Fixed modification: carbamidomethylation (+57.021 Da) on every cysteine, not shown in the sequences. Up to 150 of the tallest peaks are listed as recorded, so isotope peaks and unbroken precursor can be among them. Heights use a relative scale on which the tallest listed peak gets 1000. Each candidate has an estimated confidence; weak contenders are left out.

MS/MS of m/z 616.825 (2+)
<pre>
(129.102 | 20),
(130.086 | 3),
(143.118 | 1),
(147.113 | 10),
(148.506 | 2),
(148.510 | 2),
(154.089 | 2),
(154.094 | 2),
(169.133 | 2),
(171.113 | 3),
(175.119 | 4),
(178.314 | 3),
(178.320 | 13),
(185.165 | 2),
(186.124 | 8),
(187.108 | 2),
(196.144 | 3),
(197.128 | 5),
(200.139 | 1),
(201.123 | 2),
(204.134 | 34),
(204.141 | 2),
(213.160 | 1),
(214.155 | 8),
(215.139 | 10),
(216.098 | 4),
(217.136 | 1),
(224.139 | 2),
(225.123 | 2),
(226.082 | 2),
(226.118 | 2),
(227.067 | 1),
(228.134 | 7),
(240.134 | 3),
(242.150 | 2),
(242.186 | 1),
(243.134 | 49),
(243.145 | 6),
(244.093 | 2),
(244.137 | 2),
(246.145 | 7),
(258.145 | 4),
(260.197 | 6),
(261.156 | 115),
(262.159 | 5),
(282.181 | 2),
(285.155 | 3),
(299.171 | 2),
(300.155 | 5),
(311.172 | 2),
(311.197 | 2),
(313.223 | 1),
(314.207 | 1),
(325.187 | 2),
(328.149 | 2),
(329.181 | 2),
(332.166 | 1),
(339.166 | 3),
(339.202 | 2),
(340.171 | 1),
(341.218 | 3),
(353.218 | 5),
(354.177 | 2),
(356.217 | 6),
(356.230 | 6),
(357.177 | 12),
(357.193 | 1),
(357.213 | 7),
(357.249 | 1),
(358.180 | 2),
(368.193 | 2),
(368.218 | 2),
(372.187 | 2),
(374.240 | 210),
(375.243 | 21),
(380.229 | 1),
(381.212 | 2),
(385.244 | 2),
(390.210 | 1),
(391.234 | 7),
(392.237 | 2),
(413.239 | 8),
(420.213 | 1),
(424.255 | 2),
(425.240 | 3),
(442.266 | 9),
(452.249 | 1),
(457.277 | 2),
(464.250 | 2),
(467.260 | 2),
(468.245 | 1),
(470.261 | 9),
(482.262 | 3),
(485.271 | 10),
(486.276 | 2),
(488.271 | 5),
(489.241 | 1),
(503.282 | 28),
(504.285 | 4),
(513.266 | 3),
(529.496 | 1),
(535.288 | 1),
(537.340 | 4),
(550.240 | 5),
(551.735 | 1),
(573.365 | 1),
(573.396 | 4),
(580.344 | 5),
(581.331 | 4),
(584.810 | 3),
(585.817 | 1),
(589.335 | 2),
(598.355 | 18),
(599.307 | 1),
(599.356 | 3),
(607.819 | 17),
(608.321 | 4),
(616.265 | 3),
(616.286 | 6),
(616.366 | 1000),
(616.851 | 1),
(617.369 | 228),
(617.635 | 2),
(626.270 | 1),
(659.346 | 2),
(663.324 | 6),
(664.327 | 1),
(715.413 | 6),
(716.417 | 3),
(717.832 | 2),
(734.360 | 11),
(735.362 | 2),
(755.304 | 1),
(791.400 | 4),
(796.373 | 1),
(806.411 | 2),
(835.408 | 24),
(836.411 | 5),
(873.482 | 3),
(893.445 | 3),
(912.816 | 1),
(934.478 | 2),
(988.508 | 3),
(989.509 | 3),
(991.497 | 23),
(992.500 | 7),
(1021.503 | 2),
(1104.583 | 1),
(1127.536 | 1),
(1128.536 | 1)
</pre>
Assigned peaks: 175.119 y1 +R, 390.210 y3 +TN, 550.240 y4 +C, 663.324 y5 +L, 332.166 y5^2, 734.360 y6 +A, 835.408 y7 +T, 934.478 y8 +V, 991.497 y9 +G, 1104.583 y10 +L, 242.150 b2 +QL, 299.171 b3 +G, 224.139 b2-H2O, 225.123 b2-NH3, 380.229 b4-H2O, 381.212 b4-NH3, 482.262 b5-NH3, 214.155 a2, 607.819 prec-H2O^2, 608.321 prec-H2O^2+i, 664.327 y5+i, 735.362 y6+i, 836.411 y7+i, 992.500 y9+i
Leading candidate: QLGVTALCTNR
Confidence: highly likely, 90%
Elemental formula: C50H89N17O17S
Calculated mass: 1231.6343 Da
Backbone bonds with an ion: 9 of 10
Neutral mass: 1231.635 Da
Likely also present: LVQSFVANAER/2 at m/z 617.33, with 213.160 b2, 341.218 b3, 489.241 y4, 659.346 y6, 806.411 y7, 893.445 y8, 1021.503 y9

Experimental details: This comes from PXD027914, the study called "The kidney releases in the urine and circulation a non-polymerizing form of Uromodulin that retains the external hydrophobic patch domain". Recorded for this sample: organism: Homo sapiens; method: Orbitrap Fusion Lumos, trypsin digest, EThcD. Digested with trypsin. How were the ions fragmented? By HCD.